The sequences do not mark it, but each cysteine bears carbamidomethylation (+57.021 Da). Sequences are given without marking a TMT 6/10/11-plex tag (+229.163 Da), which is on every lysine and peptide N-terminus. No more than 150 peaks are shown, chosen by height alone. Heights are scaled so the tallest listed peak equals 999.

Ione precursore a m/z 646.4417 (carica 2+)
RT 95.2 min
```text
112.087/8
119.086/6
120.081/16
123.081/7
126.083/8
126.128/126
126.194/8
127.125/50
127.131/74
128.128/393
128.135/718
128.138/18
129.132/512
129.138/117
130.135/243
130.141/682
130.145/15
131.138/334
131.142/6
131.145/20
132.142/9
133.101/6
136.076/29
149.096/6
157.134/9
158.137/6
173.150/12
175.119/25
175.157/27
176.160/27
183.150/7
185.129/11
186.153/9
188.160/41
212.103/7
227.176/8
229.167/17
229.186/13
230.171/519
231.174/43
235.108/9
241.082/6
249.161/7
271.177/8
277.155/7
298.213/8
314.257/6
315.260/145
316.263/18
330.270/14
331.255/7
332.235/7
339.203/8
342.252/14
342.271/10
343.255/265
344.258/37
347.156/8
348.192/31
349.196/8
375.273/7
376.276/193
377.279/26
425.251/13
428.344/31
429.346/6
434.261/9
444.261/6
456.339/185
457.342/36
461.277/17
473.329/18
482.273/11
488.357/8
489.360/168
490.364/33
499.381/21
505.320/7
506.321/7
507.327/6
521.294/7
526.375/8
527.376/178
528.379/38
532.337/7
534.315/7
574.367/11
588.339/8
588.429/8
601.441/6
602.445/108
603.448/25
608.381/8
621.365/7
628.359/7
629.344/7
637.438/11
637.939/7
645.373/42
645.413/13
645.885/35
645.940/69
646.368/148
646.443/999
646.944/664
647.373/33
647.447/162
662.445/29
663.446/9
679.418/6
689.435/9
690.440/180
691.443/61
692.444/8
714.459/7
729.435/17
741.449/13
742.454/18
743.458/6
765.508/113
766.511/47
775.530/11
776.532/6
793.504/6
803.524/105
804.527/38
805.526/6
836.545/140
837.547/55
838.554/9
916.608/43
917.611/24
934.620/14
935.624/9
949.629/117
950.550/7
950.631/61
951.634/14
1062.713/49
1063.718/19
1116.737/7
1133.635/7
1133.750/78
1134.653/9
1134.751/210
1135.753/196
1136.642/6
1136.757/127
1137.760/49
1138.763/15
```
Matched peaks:
126.13: tag reporter
127.13: tag reporter
127.13: tag reporter
128.13: tag reporter
128.14: tag reporter
128.14: tag reporter
129.13: tag reporter
129.14: tag reporter
130.14: tag reporter
130.14: tag reporter
130.15: tag reporter
131.14: tag reporter
131.14: tag reporter
131.15: tag reporter
132.14: tag reporter iso1
136.08: Imm-Y
157.13: internal-LA-CO
185.13: internal-LA
227.18: internal-IL
230.17: tag ion
231.17: tag ion iso1
235.11: internal-AY
249.16: internal-YI-CO
277.16: internal-YI
315.26: a(1)
316.26: a(1) iso1
343.26: b(1)
344.26: b(1) iso1
348.19: internal-LAY
349.20: internal-LAY iso1
376.28: y(1)
377.28: y(1) iso1
428.34: a(2)
429.35: a(2) iso1
456.34: b(2)
457.34: b(2) iso1
461.28: internal-LAYI
489.36: y(2)
490.36: y(2) iso1
499.38: a(3)
527.38: b(3)
528.38: b(3) iso1
602.45: y(3)
603.45: y(3) iso1
637.44: p-H2O++
637.94: p-H2O++ iso1
646.44: p++
646.94: p++ iso1
647.45: p++ iso2
662.45: a(4)
663.45: a(4) iso1
690.44: b(4)
691.44: b(4) iso1
692.44: b(4) iso2
765.51: y(4)
766.51: y(4) iso1
775.53: a(5)
776.53: a(5) iso1
803.52: b(5)
804.53: b(5) iso1
805.53: b(5) iso2
836.55: y(5)
837.55: y(5) iso1
838.55: y(5) iso2
916.61: b(6)
917.61: b(6) iso1
949.63: y(6)
950.63: y(6) iso1
951.63: y(6) iso2
Top candidate: LLAYILK
Confidence: 99%
Mods: only the fixed ones; Elemental formula: C58[13C]8H112N10[15N]2O13; Calculated mass: 1290.8681 Da; Error: +0.6 ppm; Intensity explained: 83%; Bonds covered: 6 of 6; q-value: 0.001

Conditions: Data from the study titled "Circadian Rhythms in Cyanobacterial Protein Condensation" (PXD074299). The sample was obtained from Synechococcus elongatus PCC 7942 = FACHB-805. The sample: strain: PCC 7942; time: dusk; extract: soluble supernatant fraction. The proteins were cleaved with trypsin. Acquisition details: instrument Orbitrap Fusion Lumos, fragmentation HCD.